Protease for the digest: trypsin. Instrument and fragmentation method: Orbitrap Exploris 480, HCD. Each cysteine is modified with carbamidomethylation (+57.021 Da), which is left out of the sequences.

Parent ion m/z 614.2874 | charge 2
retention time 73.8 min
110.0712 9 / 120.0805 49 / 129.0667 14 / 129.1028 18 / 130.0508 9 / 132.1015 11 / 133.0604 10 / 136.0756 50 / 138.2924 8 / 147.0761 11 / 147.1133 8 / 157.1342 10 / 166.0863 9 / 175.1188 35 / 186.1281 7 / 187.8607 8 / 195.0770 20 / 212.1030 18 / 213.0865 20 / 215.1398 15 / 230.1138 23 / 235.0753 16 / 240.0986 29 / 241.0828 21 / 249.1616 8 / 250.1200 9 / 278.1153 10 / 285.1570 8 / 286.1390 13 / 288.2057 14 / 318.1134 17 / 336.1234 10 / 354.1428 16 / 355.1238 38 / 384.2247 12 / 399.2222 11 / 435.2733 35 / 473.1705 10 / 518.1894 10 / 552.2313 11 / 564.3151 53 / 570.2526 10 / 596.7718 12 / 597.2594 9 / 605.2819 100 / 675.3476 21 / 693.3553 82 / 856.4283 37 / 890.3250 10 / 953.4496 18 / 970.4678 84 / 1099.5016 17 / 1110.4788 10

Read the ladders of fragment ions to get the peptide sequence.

Precursor m/z 614.2874 at 2+ works out to 1226.560 Da neutral mass.

y series, read from the C-terminus, beginning at water plus a proton (19.018):
y1 175.1188: +156.1010 = R
y2 288.2057: +113.0869 = L/I
y3 435.2733: +147.0676 = F
y4 564.3151: +129.0418 = E
y5 693.3553: +129.0402 = E
y6 856.4283: +163.0730 = Y
y7 970.4678: +114.0395 = N
y8 1099.5016: +129.0338 = E
Final y -> MH+: 128.07 = Q

QENYEEFLR matches; calculated mass 1226.557 Da. Note that the steps do not separate L from I.

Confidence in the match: high, 99%
Labelled peaks:
  120.0805 imm. F
  136.0756 imm. Y
  175.1188 y1
  230.1138 a2
  240.0986 b2-H2O
  241.0828 b2-NH3
  250.1200 internal NY-CO
  278.1153 internal NY
  288.2057 y2
  354.1428 b3-H2O
  355.1238 b3-NH3
  435.2733 y3
  518.1894 b4-NH3
  564.3151 y4
  605.2819 precursor-H2O++
  675.3476 y5-H2O
  693.3553 y5
  856.4283 y6
  953.4496 y7-NH3
  970.4678 y7
  1099.5016 y8